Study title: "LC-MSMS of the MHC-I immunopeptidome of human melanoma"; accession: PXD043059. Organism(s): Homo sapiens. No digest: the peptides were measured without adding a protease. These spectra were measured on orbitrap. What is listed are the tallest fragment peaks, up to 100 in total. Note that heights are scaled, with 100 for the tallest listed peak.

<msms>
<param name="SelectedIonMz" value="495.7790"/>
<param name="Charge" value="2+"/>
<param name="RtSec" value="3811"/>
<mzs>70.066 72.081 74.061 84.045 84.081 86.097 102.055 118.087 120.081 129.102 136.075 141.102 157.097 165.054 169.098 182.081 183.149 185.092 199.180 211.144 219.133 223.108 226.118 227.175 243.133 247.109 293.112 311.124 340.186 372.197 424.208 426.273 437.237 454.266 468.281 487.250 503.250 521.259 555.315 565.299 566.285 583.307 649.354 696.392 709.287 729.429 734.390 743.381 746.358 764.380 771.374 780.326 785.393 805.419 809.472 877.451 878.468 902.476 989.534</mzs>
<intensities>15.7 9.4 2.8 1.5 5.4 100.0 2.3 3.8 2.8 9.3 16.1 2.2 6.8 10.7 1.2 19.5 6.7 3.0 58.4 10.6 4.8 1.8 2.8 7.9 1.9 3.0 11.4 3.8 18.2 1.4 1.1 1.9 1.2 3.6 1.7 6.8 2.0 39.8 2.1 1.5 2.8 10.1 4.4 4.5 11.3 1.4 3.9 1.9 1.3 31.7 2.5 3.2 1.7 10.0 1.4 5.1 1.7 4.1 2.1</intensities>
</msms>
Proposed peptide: LIDKPLEY
Confidence: 99%
Molecular formula: C47H75N9O14
Theoretical neutral mass: 989.5433 Da
Bonds covered: 6 of 7
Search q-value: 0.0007
From protein: Protein FAM200B (FAM200B, P0CF97)
Taxon: Homo sapiens
Residues the ladder does not order: none
Fragment ions: Imm-L/I 86.097; a2+ 199.180; y4+ 521.259; y6+ 764.380; y1+ 182.081; internal-PLE 340.186; Imm-Y 136.075; Imm-P 70.066; y2-H2O+ 293.112; internal-PL 211.144; b2+ 227.175; internal-PL-CO 183.149; Imm-K-NH3 84.081; y5+ 649.354; y2+ 311.124; internal-IDKP 454.266; Imm-E 102.055; y4-H2O+ 503.250; internal-LE 243.133; internal-KPLE 468.281; Imm-E-H2O 84.045; b7+ 809.472; y3+ 424.208